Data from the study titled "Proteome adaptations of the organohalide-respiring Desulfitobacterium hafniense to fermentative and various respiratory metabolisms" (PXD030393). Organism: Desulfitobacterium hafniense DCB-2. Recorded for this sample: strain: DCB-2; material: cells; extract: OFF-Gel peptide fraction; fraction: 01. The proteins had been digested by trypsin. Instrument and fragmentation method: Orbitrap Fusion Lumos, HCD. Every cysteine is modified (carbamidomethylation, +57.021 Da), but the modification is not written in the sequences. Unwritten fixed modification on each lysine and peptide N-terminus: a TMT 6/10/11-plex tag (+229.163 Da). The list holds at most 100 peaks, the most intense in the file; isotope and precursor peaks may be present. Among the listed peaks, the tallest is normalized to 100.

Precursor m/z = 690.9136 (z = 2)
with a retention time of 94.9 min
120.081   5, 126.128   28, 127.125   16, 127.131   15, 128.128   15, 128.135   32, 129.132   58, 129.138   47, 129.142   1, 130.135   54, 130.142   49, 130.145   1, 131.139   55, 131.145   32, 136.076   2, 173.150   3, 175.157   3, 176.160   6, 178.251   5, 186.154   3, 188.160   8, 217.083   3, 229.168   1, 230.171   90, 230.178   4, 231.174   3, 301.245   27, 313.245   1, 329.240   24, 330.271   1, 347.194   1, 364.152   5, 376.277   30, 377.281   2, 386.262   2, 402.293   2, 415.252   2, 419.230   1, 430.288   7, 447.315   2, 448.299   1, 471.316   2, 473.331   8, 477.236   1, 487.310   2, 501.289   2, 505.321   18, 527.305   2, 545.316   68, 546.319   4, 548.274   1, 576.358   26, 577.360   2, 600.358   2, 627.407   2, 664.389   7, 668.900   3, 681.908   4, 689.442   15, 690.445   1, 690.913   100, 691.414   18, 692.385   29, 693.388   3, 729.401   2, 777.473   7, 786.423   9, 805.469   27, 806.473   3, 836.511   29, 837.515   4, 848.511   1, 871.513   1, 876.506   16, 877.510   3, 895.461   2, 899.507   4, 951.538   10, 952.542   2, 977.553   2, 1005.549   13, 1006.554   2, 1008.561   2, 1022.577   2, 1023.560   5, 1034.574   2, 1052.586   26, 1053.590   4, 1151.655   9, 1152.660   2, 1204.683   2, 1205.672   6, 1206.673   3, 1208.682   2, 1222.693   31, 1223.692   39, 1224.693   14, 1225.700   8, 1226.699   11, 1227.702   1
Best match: VTDFLAEK
Assignment confidence: high, 99%
Not ruled out: none
PTMs: only the fixed ones; Chemical formula: C58[13C]8H107N11[15N]2O18; Theoretical neutral mass: 1379.8066 Da; From protein: Adenylosuccinate synthetase (purA, B8G0I5); Residues: 19-26; Protein's organism: Desulfitobacterium hafniense; Measured neutral mass: 1379.813 Da; Residues whose order the peaks leave open: F4-L5
Ion assignments: y1 = 376.277 | y2 = 505.321 | y3 = 576.358 | y5 = 836.511 | y6 = 951.538 | y7 = 1052.586 | b1 = 329.240 | b2 = 430.288 | b3 = 545.316 | b5 = 805.469 | b6 = 876.506 | b7 = 1005.549 | y2-H2O = 487.310 | y7-H2O = 1034.574 | b3-H2O = 527.305 | a1 = 301.245 | a2 = 402.293 | a5 = 777.473 | a6 = 848.511 | a7 = 977.553 | prec-H2O++ = 681.908 | prec++ = 690.913 | int. TD = 217.083 | int. TDF = 364.152 | int. TDFL = 477.236 | imm. F = 120.081 | cleaved tag = 230.171 | reporter ion = 126.128 | reporter ion = 127.125 | reporter ion = 127.131 | reporter ion = 128.128 | reporter ion = 128.135 | reporter ion = 129.132 | reporter ion = 129.138 | reporter ion = 129.142 | reporter ion = 130.135 | reporter ion = 130.142 | reporter ion = 130.145 | reporter ion = 131.139 | reporter ion = 131.145 | cleaved tag M+1 = 231.174 | y1 M+1 = 377.281 | b3 M+1 = 546.319 | y3 M+1 = 577.360 | prec++ M+1 = 691.414 | b5 M+1 = 806.473 | y5 M+1 = 837.515 | b6 M+1 = 877.510 | y6 M+1 = 952.542 | b7 M+1 = 1006.554 | y7 M+1 = 1053.590